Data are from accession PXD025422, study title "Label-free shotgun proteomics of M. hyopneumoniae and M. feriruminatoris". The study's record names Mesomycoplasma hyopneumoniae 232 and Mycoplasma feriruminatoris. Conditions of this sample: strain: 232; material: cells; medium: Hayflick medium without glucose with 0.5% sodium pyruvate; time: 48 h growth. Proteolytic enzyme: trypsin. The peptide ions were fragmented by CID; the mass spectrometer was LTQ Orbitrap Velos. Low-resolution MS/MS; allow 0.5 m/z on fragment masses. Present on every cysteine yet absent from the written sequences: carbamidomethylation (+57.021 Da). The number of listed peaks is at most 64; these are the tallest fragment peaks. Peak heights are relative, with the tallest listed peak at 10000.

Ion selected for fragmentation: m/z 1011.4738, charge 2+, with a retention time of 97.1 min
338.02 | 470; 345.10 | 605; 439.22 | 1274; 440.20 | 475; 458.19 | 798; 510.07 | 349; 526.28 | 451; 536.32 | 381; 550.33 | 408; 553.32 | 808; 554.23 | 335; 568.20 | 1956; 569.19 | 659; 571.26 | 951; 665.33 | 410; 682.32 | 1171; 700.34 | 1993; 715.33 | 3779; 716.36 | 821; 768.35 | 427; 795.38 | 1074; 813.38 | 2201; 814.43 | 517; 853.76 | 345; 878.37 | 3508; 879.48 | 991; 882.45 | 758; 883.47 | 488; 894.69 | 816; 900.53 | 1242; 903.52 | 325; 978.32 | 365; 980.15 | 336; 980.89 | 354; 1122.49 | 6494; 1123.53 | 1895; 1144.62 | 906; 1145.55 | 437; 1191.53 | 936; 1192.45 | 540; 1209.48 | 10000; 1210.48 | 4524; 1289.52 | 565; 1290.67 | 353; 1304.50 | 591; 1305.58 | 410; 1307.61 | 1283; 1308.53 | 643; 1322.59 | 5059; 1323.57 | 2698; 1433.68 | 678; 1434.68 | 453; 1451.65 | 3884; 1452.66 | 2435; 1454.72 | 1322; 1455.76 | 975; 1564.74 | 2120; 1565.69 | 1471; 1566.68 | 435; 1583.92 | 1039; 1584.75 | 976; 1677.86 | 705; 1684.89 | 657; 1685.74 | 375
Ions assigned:
b3	345.10
y3	439.22
b4	458.19
y4-18	550.33
b5-18	553.32
y4	568.20
y4 isotope	569.19
b5	571.26
b6-18	682.32
b6	700.34
y5	715.33
y5 isotope	716.36
b7-18	795.38
b7	813.38
b7 isotope	814.43
y6	878.37
y6 isotope	879.48
b8-18	882.45
b8	900.53
y14^2	903.52
y8	1122.49
y8 isotope	1123.53
b10	1144.62
b10 isotope	1145.55
y9-18	1191.53
y9	1209.48
y9 isotope	1210.48
b11-18	1289.52
y10-18	1304.50
b11	1307.61
b11 isotope	1308.53
y10	1322.59
y10 isotope	1323.57
y11-18	1433.68
y11	1451.65
y11 isotope	1452.66
b12	1454.72
b12 isotope	1455.76
y12	1564.74
y13	1677.86
b14	1684.89
b14 isotope	1685.74
Peptide matches:
  SEQILELSDEYFETYR (confident)
Elemental formula: C90H132N20O33; Explained intensity: 87%; Source protein: Uncharacterized protein (mhp098, Q601V3); Location: 182-197; Taxon: Mesomycoplasma hyopneumoniae; Stretches of unproven order: S1-E2, D9-E10, Y15-R16